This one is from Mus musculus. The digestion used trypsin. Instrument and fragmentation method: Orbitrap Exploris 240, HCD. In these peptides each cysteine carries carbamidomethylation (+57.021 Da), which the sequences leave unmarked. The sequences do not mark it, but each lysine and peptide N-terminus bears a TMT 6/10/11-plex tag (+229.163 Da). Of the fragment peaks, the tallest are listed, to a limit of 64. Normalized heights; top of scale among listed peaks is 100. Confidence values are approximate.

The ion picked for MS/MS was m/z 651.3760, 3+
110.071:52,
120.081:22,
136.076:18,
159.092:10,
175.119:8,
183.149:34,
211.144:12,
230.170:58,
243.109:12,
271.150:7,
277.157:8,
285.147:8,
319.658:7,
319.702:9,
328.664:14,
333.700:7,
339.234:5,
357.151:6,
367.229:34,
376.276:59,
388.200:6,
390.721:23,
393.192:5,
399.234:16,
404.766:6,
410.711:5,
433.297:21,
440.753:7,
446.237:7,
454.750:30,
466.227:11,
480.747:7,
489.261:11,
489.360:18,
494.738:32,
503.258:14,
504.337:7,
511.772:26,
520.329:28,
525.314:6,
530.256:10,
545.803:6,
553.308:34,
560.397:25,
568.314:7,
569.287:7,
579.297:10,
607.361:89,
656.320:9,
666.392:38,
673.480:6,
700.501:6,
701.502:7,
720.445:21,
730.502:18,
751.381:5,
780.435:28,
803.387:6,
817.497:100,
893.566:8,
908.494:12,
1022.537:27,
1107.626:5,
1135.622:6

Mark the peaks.
y1 +K: 376.276
y2 +G: 433.297
y3 +S: 520.329
y4 +S: 607.361
y5 +I: 720.445
y6 +P: 817.497
b1 +H: 367.229
b2 +W: 553.308
b2++: 277.157
b3 +L: 666.392
b3++: 333.700
b4 +N: 780.435
b4++: 390.721
b5 +Q: 908.494
b5++: 454.750
b6 +N: 1022.537
b6++: 511.772
b7 +L: 1135.622
b7++: 568.314
b5-NH3++: 446.237
b6-NH3++: 503.258
a1: 339.234
a2: 525.314
a7: 1107.626
internal-LP-CO: 183.149
internal-LP: 211.144
internal-NQ: 243.109
internal-NQN: 357.151
imm(H): 110.071
imm(W): 159.092
tag ion: 230.170

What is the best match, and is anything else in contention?
  HWLNQNLPISSGK	confident, 99%

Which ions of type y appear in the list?
y1, y2, y3, y4, y5 and y6.

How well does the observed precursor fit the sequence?
The deviation from the calculated m/z of 651.3755 is +0.8 ppm.

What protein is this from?
3-mercaptopyruvate sulfurtransferase (Mpst, Q99J99), residues 134 to 146.

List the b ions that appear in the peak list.
b1, b2, b3, b4, b5, b6 and b7.